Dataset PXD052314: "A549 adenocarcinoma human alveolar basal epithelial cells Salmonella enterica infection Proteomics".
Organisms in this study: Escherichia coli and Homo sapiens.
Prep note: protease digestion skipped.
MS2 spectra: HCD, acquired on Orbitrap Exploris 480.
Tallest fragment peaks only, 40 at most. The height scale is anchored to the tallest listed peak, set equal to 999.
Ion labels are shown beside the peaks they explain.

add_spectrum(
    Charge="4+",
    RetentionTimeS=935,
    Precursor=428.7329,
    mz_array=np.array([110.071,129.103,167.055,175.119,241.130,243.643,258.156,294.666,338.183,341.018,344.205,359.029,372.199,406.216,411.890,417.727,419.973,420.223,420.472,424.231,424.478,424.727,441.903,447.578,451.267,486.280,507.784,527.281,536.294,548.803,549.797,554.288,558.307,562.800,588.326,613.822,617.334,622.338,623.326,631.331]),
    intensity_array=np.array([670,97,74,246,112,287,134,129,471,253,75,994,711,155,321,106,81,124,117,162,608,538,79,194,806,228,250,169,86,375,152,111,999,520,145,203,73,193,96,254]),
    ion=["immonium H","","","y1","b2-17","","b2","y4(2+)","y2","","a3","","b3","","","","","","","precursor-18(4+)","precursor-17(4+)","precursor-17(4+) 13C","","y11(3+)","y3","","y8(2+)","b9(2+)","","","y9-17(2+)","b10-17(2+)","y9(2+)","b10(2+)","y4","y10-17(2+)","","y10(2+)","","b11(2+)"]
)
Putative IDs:
* TRNPQTARQAHLYR - very strong, 99%
Calculated mass: 1710.9026 Da; Cleavages seen: 10 of 13; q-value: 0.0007; Source protein: Pyruvate kinase PKM (PKM, P14618); Residues: 454-467; Measured neutral mass: 1710.902 Da